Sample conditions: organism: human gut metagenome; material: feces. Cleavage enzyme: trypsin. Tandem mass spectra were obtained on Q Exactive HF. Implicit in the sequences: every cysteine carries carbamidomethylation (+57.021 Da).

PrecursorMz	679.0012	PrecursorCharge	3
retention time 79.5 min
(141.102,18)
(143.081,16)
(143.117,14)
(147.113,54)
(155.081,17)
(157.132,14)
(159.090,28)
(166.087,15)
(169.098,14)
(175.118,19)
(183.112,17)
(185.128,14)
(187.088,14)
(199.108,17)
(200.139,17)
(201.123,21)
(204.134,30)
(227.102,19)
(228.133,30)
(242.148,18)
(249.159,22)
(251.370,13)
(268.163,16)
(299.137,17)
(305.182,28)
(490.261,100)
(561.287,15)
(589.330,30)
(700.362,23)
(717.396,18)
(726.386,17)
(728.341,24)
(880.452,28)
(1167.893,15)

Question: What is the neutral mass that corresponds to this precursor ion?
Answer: Neutral mass = 3 × (m/z − 1.00728) = 2033.982 Da.

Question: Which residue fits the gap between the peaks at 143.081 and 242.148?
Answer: Spacing 99.067 -> valine (V), residue mass 99.068.

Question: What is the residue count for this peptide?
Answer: It contains 19 residues.

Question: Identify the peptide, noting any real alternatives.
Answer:
1. AAVENGWLAQDYQVGQTGK (prob. 99%)

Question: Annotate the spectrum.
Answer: 147.113 -> y1, 204.134 -> y2, 305.182 -> y3, 490.261 -> y5, 589.330 -> y6, 880.452 -> y8, 143.081 -> b2, 242.148 -> b3, 728.341 -> b7, 700.362 -> y7-NH3, 157.132 -> int. LA-CO, 185.128 -> int. LA, 200.139 -> int. QV-CO, 228.133 -> int. QV, 159.090 -> W immonium

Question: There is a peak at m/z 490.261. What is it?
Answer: You are looking at y5 at m/z 490.261, which corresponds to the last 5 residues (GQTGK), charge 1+.

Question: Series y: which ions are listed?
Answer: y1, y2, y3, y5, y6 and y8.